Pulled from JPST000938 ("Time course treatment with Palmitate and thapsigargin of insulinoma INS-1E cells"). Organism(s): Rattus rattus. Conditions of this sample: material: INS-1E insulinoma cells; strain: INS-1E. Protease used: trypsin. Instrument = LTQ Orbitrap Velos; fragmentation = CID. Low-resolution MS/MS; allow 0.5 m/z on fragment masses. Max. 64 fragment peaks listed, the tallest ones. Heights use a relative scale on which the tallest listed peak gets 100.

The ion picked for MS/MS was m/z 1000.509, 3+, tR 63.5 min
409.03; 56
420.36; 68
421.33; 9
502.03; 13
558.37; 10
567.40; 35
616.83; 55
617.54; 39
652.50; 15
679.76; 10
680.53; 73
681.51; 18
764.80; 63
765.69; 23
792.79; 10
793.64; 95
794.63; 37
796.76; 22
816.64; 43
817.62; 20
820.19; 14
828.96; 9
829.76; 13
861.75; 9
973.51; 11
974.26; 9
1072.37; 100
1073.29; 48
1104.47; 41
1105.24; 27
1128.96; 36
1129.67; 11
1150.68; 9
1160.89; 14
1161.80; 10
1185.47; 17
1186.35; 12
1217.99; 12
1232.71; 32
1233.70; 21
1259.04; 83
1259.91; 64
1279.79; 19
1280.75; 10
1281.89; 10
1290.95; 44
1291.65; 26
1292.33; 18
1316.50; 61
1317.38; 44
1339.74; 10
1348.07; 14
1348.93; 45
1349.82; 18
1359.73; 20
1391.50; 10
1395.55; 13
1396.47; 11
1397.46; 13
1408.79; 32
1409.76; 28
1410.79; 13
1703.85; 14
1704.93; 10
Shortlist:
1. [+304.2054]-DFLLPFLEEPM[+15.9949]DTEADLQFRPR: 0.99
Molecular formula: C129[13C]7H207N32[15N]O41S | Cleavages seen: 10 of 21 | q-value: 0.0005 | From protein: 26S proteasome non-ATPase regulatory subunit 3 (Psmd3, A6HIT6) | Residues the ladder does not order: P5-L7, P10-D12, T13-E14, A15-D16, L17-R22
Identified fragments:
409.03 y6(2+)
420.36 b1
421.33 b1 isotope
502.03 y8(2+)
558.37 y4-NH3
567.40 b2
652.50 a3
680.53 b3
681.51 b3 isotope
793.64 b4
794.63 b4 isotope
796.76 y13(2+)
816.64 y6
817.62 y6 isotope
1104.47 y18(2+)
1150.68 b7
1160.89 y19(2+)
1232.71 y10
1233.70 y10 isotope
1279.79 b8
1280.75 b8 isotope
1281.89 y21-H2O(2+)
1290.95 y21(2+)
1408.79 b9
1409.76 b9 isotope
1703.85 y14-NH3
1704.93 y14-NH3 isotope